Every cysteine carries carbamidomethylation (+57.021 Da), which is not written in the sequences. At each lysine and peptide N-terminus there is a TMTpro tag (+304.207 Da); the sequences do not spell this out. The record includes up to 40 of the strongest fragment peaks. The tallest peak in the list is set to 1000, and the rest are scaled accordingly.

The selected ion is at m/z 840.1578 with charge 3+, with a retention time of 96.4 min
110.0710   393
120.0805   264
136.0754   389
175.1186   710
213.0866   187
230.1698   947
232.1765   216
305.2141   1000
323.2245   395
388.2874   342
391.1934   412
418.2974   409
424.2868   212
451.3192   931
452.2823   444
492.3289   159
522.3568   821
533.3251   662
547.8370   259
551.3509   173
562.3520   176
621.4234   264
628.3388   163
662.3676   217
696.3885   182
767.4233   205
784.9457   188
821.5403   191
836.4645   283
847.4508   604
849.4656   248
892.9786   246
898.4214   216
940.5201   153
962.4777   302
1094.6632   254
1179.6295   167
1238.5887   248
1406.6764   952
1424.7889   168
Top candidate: LDEKPETFESLVAK
Chance of being right: 99%
Other contenders: none found
Chemical formula: C96[13C]21H191N19[15N]6O34 | Monoisotopic mass: 2517.4512 Da | Precursor mass error: +0.2 ppm | From protein: Solute carrier family 4 (anion exchanger), member 1, adaptor protein (Slc4a1ap, E9PX68) | Species: Mus musculus | Neutral mass: 2517.452 Da | Order taken from the database: P5-F8
Labelled peaks:
imm. F 120.0805
tag ion 305.2141
b(1) 418.2974
y(1) 451.3192
y(2) 522.3568
b(2) 533.3251
b(4)²⁺ 547.8370
y(3) 621.4234
b(3) 662.3676
b(8)²⁺ 784.9457
y(5) 821.5403
b(9)²⁺ 849.4656
b(10)²⁺ 892.9786
b(11)-H2O²⁺ 940.5201
b(4) 1094.6632
y(10) 1424.7889

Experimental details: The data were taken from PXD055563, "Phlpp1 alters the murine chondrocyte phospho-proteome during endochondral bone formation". Sample organism: Mus musculus. Sample details: material: chondrocytes; extract: total protein (unenriched); fraction: 05. The protease used was trypsin. MS/MS acquired on Orbitrap Fusion Lumos.